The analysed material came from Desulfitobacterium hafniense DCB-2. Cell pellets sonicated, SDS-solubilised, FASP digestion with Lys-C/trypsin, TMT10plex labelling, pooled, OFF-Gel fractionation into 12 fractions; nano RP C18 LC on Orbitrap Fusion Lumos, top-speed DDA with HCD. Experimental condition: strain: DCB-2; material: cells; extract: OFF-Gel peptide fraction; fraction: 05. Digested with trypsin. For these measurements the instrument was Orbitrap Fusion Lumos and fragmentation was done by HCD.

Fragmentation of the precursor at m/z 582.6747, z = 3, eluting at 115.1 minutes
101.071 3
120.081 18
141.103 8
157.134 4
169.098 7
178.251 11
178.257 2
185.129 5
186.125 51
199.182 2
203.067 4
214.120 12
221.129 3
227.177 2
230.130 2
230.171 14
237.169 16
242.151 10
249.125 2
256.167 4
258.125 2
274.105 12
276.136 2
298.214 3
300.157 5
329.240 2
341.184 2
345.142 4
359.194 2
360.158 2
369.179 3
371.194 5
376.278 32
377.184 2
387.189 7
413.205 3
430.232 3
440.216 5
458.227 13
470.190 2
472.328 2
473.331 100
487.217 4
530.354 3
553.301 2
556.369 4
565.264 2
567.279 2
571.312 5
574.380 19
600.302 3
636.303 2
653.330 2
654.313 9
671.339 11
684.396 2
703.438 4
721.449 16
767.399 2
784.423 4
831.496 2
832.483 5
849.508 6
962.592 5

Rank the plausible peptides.
* NVSDALAILQFTPK[TMT6plex]	very strong

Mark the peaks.
  376.278 y_1+
  473.331 y_2+
  237.169 y_2++
  574.380 y_3+
  721.449 y_4+
  849.508 y_5+
  962.592 y_6+
  214.120 b_2+
  487.217 b_5+
  600.302 b_6+
  671.339 b_7+
  784.423 b_8+
  556.369 y_3-H2O+
  703.438 y_4-H2O+
  831.496 y_5-H2O+
  832.483 y_5-NH3+
  470.190 b_5-NH3+
  653.330 b_7-H2O+
  654.313 b_7-NH3+
  767.399 b_8-NH3+
  186.125 a_2+
  157.134 internal AL-CO
  185.129 internal AL
  199.182 internal IL-CO
  203.067 internal SD
  221.129 internal FT-CO
  227.177 internal IL
  242.151 internal LQ
  249.125 internal FT
  256.167 internal ALA
  274.105 internal SDA
  276.136 internal QF
  298.214 internal LAI
  300.157 internal DAL
  371.194 internal DALA
  377.184 internal QFT
  387.189 internal SDAL
  101.071 Q immonium
  120.081 F immonium
  230.171 whole tag

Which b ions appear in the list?
b2, b5, b6, b7 and b8.